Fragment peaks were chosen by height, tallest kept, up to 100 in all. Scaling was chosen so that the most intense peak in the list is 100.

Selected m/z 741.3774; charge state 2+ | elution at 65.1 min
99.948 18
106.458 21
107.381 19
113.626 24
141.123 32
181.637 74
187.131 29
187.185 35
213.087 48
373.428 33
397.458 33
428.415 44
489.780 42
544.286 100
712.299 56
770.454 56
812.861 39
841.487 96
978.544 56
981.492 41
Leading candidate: PDYQHALIGQPSR
Assignment confidence: good, 90%
Modifications: none; Elemental formula: C65H100N20O20; Mass error: -1.4 ppm; Intensity explained: 51%; Bonds covered: 5 of 12; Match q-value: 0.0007; Precursor neutral mass: 1480.740 Da; Order not fixed by the main ion series: P1-D2, Y3-Q4, G9-R13
Annotation: 213.087: b2 | 489.780: y9(2+) | 544.286: y5 | 712.299: b6 | 770.454: y7 | 841.487: y8 | 978.544: y9

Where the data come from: Source organism: Arabidopsis thaliana. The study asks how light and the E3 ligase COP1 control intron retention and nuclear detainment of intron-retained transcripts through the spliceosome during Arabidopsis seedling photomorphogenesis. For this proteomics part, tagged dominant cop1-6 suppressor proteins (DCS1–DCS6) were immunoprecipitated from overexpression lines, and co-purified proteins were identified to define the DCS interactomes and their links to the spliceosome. Sample conditions: genotype: DCS2 overexpression (YFP tag); treatment: immunoprecipitation bait DCS2 (YFP tag). Enzyme: trypsin. Instrument: Orbitrap Fusion (fragmentation by HCD).